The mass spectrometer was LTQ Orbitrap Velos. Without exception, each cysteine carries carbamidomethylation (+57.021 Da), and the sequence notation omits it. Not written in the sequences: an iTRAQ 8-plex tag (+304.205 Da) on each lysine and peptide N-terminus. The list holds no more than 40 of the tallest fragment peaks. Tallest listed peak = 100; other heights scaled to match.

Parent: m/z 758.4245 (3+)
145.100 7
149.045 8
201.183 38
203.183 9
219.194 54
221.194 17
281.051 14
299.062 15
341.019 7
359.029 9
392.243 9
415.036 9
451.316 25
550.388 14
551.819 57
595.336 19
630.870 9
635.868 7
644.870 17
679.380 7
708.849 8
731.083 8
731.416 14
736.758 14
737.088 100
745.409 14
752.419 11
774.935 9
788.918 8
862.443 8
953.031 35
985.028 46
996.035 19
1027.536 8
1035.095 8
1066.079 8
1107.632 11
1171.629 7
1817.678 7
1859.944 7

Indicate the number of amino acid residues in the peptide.
12 residues in total.

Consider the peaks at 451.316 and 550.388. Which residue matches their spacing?
The interval measures 99.072 and matches valine (V), residue mass 99.068.

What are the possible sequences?
SKYDSVSNSM(ox)VK [99%]

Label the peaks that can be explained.
392.243 b1 | 451.316 y1 | 550.388 y2 | 551.819 b4++ | 595.336 b5++ | 635.868 b6-H2O++ | 644.870 b6++ | 679.380 b7-H2O++ | 737.088 precursor-CH4SO+++ | 745.409 b8++ | 752.419 precursor-H2O+++ | 788.918 b9++ | 862.443 b10++ | 1107.632 y8-CH4SO | 1171.629 y8

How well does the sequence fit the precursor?
The calculated m/z equals 758.4240; accordingly, the error equals +0.7 ppm.

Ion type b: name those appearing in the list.
b1, b4, b5, b6, b8, b9 and b10.